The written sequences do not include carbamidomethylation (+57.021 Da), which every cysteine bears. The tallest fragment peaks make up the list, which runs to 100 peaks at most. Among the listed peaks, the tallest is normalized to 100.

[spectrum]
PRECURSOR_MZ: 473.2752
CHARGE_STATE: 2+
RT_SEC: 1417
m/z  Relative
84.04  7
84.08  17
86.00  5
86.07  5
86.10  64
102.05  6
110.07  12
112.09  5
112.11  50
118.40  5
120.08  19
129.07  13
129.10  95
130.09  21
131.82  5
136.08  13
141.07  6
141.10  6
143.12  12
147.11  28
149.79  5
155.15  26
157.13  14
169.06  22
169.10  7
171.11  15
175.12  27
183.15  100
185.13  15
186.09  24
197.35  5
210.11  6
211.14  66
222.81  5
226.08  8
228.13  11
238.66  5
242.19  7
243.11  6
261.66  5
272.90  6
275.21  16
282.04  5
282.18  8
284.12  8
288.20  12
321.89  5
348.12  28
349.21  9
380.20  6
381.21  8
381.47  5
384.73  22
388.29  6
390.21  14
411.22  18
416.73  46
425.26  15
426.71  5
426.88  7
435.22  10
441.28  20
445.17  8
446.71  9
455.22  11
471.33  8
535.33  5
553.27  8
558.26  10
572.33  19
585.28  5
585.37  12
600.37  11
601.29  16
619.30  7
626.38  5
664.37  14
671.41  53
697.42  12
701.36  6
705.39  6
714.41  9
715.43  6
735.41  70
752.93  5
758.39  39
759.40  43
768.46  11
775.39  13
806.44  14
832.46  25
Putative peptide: (+26)-IAAEM(ox)IKK
Match confidence: 0.60
Precursor neutral mass: 944.536 Da
Peak assignments:
Imm-E-H2O 84.04
Imm-K-NH3 84.08
Imm-L/I 86.10
Imm-E 102.05
a_1 112.11
y_1-H2O 129.10
y_1-NH3 130.09
y_1 147.11
a_2 183.15
b_2 211.14
y_2 275.21
b_3 282.18
internal AEM(ox) 348.12
y_3 388.29
b_4 411.22
parent-CH4SO^2 441.28
y_4-CH4SO 471.33
y_4 535.33
b_5 558.26
y_5-CH4SO 600.37
y_5 664.37
y_6-CH4SO 671.41
y_6 735.41
y_7 806.44

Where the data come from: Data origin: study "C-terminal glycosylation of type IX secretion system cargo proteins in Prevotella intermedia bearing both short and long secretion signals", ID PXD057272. The sample derives from Prevotella intermedia ATCC 25611 = DSM 20706. Sample details: strain: ATCC 25611; medium: brain-heart infusion and tryptic soy broth with hemin, vitamin K and cysteine; time: 24 h growth. Protease for the digest: trypsin. Instrument: Orbitrap Fusion Lumos.